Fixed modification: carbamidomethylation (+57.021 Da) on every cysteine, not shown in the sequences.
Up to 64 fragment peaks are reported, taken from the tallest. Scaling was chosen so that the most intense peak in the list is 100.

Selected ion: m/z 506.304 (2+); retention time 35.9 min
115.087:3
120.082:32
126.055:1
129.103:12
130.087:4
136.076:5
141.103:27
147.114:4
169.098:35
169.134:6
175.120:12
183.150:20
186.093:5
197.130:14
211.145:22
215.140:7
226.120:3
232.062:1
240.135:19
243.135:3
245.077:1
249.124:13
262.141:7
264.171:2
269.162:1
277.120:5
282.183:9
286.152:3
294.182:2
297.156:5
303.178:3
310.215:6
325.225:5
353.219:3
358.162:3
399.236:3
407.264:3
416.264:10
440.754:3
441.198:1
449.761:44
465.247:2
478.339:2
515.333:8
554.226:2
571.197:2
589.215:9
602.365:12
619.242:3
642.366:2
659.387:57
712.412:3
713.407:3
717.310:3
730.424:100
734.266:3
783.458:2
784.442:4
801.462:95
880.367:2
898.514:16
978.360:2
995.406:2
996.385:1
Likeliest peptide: LPAAGSVLQR, 99%
Chemical formula: C44H78N14O13 | Bond coverage: 9 of 9 | Source protein: Basic leucine zipper transcriptional factor ATF-like 3 (BATF3, Q9NR55) | Precursor neutral mass: 1010.593 Da
Matched peaks: 730.424 = y7; 801.462 = y8; 659.387 = y6; 449.761 = y9++; 169.098 = internal PA; 141.103 = internal PA-CO; 211.145 = b2; 183.150 = a2; 240.135 = internal PAA; 898.514 = y9; 602.365 = y5; 175.120 = y1; 416.264 = y3; 282.183 = b3; 515.333 = y4; 297.156 = internal PAAG; 325.225 = a4; 784.442 = y8-NH3; 440.754 = y9-H2O++; 286.152 = y2-NH3; 303.178 = y2; 399.236 = y3-NH3; 712.412 = y7-H2O; 353.219 = b4; 264.171 = b3-H2O; 783.458 = y8-H2O; 642.366 = y6-NH3

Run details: The sample comes from Homo sapiens. Fragmentation: HCD.